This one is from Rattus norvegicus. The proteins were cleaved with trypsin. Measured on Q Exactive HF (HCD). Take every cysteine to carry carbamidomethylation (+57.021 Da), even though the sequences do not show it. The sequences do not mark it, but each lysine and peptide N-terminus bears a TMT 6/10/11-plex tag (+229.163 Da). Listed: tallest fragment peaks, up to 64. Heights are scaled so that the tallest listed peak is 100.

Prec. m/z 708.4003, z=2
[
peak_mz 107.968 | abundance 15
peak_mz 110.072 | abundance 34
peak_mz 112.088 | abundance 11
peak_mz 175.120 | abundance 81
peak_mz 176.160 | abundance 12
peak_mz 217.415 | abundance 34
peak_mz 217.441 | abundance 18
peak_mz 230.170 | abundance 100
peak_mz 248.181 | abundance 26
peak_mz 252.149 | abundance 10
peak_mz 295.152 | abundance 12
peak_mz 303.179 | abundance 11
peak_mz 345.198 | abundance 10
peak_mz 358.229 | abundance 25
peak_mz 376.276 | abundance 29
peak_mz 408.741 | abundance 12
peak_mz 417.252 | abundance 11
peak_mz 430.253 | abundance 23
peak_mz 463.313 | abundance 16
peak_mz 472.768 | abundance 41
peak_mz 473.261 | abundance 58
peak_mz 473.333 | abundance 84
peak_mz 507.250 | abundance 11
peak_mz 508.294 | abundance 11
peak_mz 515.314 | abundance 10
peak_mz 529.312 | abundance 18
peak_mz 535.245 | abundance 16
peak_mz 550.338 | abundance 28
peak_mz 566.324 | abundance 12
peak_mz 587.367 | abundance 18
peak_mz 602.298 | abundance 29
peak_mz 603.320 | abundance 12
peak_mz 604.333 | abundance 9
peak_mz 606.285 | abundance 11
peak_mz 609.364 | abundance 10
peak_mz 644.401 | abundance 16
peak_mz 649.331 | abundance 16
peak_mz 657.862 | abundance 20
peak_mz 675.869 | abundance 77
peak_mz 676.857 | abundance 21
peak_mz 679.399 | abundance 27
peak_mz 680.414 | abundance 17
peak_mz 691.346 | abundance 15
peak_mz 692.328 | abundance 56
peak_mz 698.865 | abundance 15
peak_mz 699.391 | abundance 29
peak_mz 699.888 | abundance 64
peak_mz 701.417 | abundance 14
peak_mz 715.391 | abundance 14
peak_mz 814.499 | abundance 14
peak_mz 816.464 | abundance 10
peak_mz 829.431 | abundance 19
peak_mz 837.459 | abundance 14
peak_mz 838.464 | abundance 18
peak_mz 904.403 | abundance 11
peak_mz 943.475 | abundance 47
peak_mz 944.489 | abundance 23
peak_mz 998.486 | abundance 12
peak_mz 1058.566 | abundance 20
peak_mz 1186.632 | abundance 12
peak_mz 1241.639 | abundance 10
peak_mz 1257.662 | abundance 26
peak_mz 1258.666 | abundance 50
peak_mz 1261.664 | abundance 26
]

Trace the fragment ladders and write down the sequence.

The 2+ precursor ion, m/z 708.4003, has neutral mass 1414.786 Da.

Reading from the C-terminal end, the y series starts at water plus a proton (19.018):
y1 376.276: +357.258 = K(+229.16)
y2 473.333: +97.057 = P
y3 587.367: +114.034 = N
y4 701.417: +114.050 = N
y5 814.499: +113.082 = L/I
y7 1058.566: +244.067 = a gap that fits D + E (order open)
Final y -> MH+: 357.23 = Q with the terminal +229.16

From the N-terminus, the b series, with one proton (1.007) as its origin:
b1 358.229: +357.222 = Q with the terminal +229.16
b2 473.261: +115.032 = a mass that would fit D
b3 602.298: +129.037 = E
b4 715.391: +113.093 = L/I
b5 829.431: +114.040 = N
b6 943.475: +114.044 = N
Taking water and the last b ion from MH+ leaves 454.31 = a gap that fits K(+229.16) + P (order open)

Reading, N- to C-terminus: Q{115.032}ELNNPK (unresolved stretches are given as masses). L is written for L/I.

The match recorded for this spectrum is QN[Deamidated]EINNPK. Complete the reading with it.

115.032 = N[Deamidated] (calculated 115.027)
The peptide's calculated mass is 1414.782 Da.

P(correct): 99%
What each peak is:
y1	376.276
y2	473.333
y3	587.367
y4	701.417
y5	814.499
y7	1058.566
b1	358.229
b2	473.261
b3	602.298
b4	715.391
b5	829.431
b6	943.475
prec-H2O^2	699.391
prec-NH3^2	699.888
whole tag	230.170